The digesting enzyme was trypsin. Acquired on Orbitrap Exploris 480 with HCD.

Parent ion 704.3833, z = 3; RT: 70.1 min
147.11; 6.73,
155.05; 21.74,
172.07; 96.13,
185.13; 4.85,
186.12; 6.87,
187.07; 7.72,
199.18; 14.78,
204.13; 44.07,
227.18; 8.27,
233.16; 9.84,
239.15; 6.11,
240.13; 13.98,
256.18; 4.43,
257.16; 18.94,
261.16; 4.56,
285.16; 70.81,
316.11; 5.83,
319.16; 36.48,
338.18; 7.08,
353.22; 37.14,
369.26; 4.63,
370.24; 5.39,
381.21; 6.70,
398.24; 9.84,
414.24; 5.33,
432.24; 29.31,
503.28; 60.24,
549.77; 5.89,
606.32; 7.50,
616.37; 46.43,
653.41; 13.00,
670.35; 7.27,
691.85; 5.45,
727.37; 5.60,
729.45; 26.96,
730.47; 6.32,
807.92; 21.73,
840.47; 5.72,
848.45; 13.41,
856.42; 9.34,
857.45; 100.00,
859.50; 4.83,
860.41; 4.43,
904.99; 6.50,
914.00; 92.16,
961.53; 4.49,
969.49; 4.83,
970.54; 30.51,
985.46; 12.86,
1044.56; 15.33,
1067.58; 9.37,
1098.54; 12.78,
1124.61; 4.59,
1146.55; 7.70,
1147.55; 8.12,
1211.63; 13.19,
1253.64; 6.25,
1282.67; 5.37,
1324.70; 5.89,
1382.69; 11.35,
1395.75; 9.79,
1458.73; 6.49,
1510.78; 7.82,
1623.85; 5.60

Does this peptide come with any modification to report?
None.

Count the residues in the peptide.
Number of residues: 20.

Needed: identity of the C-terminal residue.
Lysine, K.

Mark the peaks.
y16++ 857.45
b2+ 172.07
y17++ 914.00
b3+ 285.16
y5+ 503.28
y6+ 616.37
y2+ 204.13
y3+ 319.16
y18++ 970.54
y4+ 432.24
y7+ 729.45
b2-NH3+ 155.05
y15++ 807.92
a3+ 257.16
y10+ 1044.56
internal LI-CO 199.18
y16-H2O++ 848.45
b6+ 653.41
b13+ 1382.69
b4+ 398.24
b10+ 1067.58
internal LI 227.18
internal EG 187.07
y2-H2O+ 186.12
y1+ 147.11
b4-NH3+ 381.21
y17-H2O++ 904.99
y14+ 1458.73
b12+ 1253.64
internal EGE 316.11
b13++ 691.85
a4+ 370.24
y4-H2O+ 414.24
internal LA 185.13
internal IVR 369.26
b11+ 1124.61
y18-H2O++ 961.53
internal VR 256.18

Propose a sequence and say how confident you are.
GNLIVRPSTEGEELLALDGK
Probability: 99%

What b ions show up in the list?
b2, b3, b4, b6, b10, b11, b12 and b13.

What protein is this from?
Phenylalanine--tRNA ligase beta subunit (pheT, A1B4B0), residues 279 to 298.

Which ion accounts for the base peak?
Identity of m/z 857.45: y16++ - the last 16 residues (VRPSTEGEELLALDGK), charge 2+.

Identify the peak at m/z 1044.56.
The peak at m/z 1044.56 is assigned to y10+, which represents the last 10 residues (GEELLALDGK), charge 1+.